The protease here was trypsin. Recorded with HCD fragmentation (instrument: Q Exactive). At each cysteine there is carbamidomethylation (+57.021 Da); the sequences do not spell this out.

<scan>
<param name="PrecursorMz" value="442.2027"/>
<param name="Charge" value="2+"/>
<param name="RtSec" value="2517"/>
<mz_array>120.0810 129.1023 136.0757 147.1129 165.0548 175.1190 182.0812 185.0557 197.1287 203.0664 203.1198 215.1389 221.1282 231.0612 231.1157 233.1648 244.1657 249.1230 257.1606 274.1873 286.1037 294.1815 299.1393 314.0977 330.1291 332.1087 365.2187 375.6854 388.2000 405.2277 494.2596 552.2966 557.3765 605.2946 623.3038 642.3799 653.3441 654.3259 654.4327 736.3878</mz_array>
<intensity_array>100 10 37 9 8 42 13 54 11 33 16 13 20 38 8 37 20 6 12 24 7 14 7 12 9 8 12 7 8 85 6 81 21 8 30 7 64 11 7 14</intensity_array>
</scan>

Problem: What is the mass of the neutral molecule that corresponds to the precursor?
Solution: By the relation M = (m/z − 1.00728) × 2, M is 882.391 Da.

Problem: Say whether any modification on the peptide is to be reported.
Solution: No.

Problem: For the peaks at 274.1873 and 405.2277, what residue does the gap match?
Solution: A gap of 131.0404 fits methionine (M), residue mass 131.0405.

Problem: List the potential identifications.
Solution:
1) DDTFMVR (99%)

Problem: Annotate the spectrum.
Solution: 120.08 = immonium F; 175.12 = y1; 203.07 = a2; 203.12 = int MV-28; 221.13 = int TF-28; 231.06 = b2; 231.12 = int MV; 249.12 = int TF; 257.16 = y2-17; 274.19 = y2; 314.10 = b3-18; 332.11 = b3; 375.69 = y6-18(2+); 388.20 = y3-17; 405.23 = y3; 552.30 = y4; 653.34 = y5

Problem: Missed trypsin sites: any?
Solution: It has none.

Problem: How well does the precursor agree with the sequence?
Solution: Referenced to the computed m/z of 442.2026, the error is +0.3 ppm.

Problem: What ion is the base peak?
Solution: Assignment for m/z 120.0810: immonium F, i.e. the immonium ion of phenylalanine.